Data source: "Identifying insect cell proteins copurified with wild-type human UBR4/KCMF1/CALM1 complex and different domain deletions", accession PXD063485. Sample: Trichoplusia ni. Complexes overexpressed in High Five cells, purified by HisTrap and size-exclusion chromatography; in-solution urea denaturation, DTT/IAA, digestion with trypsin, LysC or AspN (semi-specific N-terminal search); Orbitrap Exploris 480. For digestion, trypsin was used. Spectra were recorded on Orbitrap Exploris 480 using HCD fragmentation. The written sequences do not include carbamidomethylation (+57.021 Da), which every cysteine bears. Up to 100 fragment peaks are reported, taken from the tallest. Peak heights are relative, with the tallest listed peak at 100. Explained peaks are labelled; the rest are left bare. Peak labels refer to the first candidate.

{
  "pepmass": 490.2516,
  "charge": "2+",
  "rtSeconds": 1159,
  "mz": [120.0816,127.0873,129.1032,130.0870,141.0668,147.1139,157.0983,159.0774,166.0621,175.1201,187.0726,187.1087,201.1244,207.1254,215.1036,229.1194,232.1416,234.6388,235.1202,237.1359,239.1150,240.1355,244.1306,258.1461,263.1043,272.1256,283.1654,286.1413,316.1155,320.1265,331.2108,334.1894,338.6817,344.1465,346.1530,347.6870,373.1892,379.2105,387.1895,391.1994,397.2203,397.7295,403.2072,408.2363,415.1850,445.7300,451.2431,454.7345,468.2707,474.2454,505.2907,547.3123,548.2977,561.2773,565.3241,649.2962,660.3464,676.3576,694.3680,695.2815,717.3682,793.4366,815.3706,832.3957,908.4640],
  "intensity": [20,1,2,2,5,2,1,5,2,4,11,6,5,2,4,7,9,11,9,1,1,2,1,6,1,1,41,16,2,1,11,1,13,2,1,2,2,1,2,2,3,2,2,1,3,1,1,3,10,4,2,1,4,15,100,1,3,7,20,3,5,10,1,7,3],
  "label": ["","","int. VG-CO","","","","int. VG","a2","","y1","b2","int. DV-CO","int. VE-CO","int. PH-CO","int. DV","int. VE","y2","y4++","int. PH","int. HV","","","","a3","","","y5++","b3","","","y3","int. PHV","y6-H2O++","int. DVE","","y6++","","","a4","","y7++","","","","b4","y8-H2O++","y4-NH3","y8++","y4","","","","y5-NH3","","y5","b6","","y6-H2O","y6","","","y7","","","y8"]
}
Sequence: ADVEPHVGR (0.99)
Calculated mass: 978.4883 Da
Error: +0.4 ppm
Share of listed intensity explained: 78%
Backbone bonds with an ion: 8 of 8
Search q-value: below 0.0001
Protein's organism: Trichoplusia ni
Precursor neutral mass: 978.489 Da
Order not fixed by the main ion series: none